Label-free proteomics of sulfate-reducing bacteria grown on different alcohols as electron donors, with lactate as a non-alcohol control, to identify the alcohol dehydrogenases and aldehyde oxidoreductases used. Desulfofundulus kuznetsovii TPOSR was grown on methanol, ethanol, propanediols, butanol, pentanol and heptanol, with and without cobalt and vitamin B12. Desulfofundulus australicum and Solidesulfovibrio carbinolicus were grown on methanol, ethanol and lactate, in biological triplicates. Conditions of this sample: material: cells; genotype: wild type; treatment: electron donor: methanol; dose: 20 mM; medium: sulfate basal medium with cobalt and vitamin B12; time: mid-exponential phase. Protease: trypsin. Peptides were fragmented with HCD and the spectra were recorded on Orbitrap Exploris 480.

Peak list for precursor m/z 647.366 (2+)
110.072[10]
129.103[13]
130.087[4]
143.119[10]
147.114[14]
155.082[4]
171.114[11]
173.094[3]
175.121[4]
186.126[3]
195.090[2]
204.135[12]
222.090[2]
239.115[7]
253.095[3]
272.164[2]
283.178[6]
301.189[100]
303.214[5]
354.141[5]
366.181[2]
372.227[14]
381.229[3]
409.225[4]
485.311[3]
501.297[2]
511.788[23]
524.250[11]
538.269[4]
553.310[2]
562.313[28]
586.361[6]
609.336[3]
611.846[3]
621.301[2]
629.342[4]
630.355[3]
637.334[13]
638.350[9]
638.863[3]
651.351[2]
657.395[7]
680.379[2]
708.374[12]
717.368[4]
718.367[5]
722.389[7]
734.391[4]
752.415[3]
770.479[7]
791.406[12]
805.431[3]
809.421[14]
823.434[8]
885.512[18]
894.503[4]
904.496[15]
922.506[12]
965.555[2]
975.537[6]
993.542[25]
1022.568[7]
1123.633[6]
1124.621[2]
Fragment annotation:
110.072: immonium H
129.103: y1-H2O
130.087: y1-NH3
143.119: a2
147.114: y1
155.082: int(PG)
171.114: b2
173.094: int(AT)
186.126: y2-H2O
204.135: y2
239.115: int(TH)
253.095: int(HD)
272.164: b3
283.178: y3-H2O
301.189: y3
354.141: int(THD)
366.181: int(HDL)
372.227: y4
381.229: a4
409.225: b4
485.311: y5
511.788: y10(2+)
524.250: b5
553.310: y11-H2O(2+)
562.313: y11(2+)
586.361: y6
609.336: a6
611.846: y12(2+)
637.334: b6
657.395: y7
680.379: a7
708.374: b7
770.479: y8
791.406: b8-H2O
809.421: b8
885.512: y9
904.496: b9-H2O
922.506: b9
975.537: b10-H2O
993.542: b10
1022.568: y10
Candidates, best first:
  AVTHDLATLAPGK	very strong
Formula: C57H96N16O18; Theoretical neutral mass: 1292.7089 Da; Cleavages seen: 12 of 12